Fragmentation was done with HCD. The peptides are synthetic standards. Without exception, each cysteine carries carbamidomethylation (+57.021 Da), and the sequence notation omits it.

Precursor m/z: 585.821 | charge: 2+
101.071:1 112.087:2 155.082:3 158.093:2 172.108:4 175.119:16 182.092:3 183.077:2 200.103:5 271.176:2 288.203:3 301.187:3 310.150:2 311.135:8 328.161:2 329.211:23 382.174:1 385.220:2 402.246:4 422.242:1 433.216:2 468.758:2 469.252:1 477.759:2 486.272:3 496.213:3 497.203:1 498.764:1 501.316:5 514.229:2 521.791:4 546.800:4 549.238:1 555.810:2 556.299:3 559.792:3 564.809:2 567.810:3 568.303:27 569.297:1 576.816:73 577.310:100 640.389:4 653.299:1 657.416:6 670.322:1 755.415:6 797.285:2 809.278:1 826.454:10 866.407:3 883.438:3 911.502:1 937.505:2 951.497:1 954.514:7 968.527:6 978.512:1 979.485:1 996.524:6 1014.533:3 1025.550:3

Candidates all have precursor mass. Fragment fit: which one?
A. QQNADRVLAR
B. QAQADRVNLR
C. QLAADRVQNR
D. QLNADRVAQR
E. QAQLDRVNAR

B; QAQADRVNLR. Counting the matched b and y ions gives 4 for A, 16 for B, 4 for C, 4 for D and 8 for E.

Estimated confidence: very strong, 99%
Matched peaks: 577.31 = precursor-NH3++; 576.82 = precursor-H2O++; 329.21 = y5++; 175.12 = y1; 826.45 = y7-NH3; 311.14 = b3-NH3; 954.51 = y8-NH3; 755.42 = y6-NH3; 968.53 = a9; 996.52 = b9; 657.42 = y5; 501.32 = y4; 200.10 = b2; 640.39 = y5-NH3; 172.11 = a2; 402.25 = y3; 521.79 = y9++; 182.09 = b2-H2O; 883.44 = b8; 1025.55 = y9-NH3; 866.41 = b8-NH3; 496.21 = b5-H2O; 486.27 = y8++; 288.20 = y2; 183.08 = b2-NH3; 328.16 = b3; 514.23 = b5; 158.09 = y1-NH3; 477.76 = y8-NH3++; 385.22 = y3-NH3; 271.18 = y2-NH3; 310.15 = b3-H2O; 433.22 = b8-H2O++; 112.09 = immonium R-NH3; 670.32 = b6; 497.20 = b5-NH3; 101.07 = a1; 382.17 = b4-NH3; 653.30 = b6-NH3; 422.24 = y7++; 978.51 = b9-H2O; 498.76 = b9++